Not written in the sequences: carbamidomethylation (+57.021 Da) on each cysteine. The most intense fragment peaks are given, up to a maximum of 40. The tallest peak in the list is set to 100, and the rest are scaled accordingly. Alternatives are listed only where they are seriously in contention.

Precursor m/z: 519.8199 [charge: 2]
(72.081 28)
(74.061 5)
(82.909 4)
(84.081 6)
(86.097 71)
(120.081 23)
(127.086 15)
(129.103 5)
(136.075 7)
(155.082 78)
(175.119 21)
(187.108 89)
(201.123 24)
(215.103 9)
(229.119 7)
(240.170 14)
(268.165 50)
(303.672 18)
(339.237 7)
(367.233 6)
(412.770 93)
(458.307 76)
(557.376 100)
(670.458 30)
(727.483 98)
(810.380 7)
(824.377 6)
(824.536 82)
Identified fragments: 557.376 y5, 727.483 y7, 412.770 y8++, 187.108 a2, 824.536 y8, 155.082 int(PG), 458.307 y4, 86.097 immonium L/I, 268.165 int(PGI), 670.458 y6, 72.081 immonium V, 175.119 y1, 127.086 int(PG-CO), 215.103 b2, 367.233 int(VPGI)
Peptide: DVPGIVGLLR
How sure: 0.99
Elemental formula: C47H83N13O13
Calculated monoisotopic mass: 1037.6233 Da
Precursor mass error: +1.8 ppm
Explained intensity: 86%
Backbone bonds with an ion: 6 of 9
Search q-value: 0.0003
Residues whose order the peaks leave open: D1-V2, G7-L9

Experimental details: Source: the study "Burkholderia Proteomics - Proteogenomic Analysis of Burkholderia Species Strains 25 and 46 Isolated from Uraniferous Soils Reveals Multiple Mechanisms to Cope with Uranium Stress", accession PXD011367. This sample is of Burkholderia sp. H5.7(2011) origin. Sample conditions: strain: SRS-46; genome: SAMN08567954; material: cells; treatment: uranyl nitrate; dose: 1000 µM uranium; time: 1 day; medium: 4 M medium with 0.04% yeast extract. For digestion, trypsin was used. MS used: Q Exactive.